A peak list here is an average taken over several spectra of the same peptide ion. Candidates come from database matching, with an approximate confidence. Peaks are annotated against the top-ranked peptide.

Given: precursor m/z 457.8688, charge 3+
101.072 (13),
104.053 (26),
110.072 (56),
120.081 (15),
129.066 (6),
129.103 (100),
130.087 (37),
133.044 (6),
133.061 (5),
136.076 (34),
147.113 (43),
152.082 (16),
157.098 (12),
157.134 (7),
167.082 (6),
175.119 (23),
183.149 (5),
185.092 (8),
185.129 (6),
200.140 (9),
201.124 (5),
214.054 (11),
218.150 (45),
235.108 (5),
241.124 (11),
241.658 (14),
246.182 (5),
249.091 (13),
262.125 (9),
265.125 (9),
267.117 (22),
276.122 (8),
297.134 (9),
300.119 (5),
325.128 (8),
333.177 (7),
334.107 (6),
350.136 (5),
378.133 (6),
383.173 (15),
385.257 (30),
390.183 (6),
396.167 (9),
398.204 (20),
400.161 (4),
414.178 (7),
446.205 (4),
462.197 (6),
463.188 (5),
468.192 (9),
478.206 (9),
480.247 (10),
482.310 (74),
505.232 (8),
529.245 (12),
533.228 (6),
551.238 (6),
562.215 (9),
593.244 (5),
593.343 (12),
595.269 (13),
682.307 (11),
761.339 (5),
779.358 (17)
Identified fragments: y1 +K at 147.113, y2 +A at 218.150, y3 +D at 333.177, y4 +F at 480.247, y5 +D at 595.269, y6 +S at 682.307, y7 +P at 779.358, y7^2 at 390.183, b4 at 446.205, b5 +M[Oxidation] at 593.244, y1-H2O at 129.103, y1-NH3 at 130.087, y2-H2O at 200.140, y2-NH3 at 201.124, y7-H2O at 761.339, b5-CH4SO at 529.245, int PSD at 300.119, int GEM[Oxidation] at 334.107, int SDF at 350.136, int DFD at 378.133, int KGEM[Oxidation] at 462.197, int PSDFD at 562.215, immonium M at 104.053, immonium F at 120.081
Assignment: MKGEM[Oxidation]PSDFDAK (tentative, 60%) or M[Oxidation]KGEMPSDFDAK (speculative, 35%)
The doubt is over which residue is modified.

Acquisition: The specimen is from Escherichia coli. Fragmentation technique: HCD.